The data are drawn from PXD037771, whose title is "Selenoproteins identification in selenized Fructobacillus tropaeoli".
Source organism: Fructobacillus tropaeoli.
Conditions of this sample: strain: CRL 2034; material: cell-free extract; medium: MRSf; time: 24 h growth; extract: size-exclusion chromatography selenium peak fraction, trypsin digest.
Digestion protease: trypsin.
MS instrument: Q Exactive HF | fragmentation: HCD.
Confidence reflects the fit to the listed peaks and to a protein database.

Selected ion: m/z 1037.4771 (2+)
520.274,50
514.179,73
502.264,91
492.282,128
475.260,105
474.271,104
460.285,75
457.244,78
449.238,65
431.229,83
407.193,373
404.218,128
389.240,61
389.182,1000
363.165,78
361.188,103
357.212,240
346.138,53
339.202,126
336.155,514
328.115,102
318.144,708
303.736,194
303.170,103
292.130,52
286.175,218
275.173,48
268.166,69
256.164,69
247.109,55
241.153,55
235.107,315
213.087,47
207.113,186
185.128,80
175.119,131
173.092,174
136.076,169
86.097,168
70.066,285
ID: AYTALPDDADADTYMATIR (prob. 90%)
Mods: none
Formula: C89H136N22O33S
Monoisotopic mass: 2072.9361 Da
Precursor error: +1.7 ppm
Backbone bonds with an ion: 6 of 18
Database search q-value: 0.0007
Precursor neutral mass: 2072.940 Da
Assignments:
y1 175.119
y4 460.285
b2 235.107
b3 336.155
b4 407.193
b5 520.274
b3-H2O 318.144
b4-H2O 389.182
b5-H2O 502.264
a2 207.113
a5 492.282
int(TA) 173.092
int(AL) 185.128
int(PD) 213.087
int(TAL-H2O) 268.166
int(TAL) 286.175
int(PDD) 328.115
int(YTAL) 449.238
int(PDDAD) 514.179
P immonium 70.066
L/I immonium 86.097
Y immonium 136.076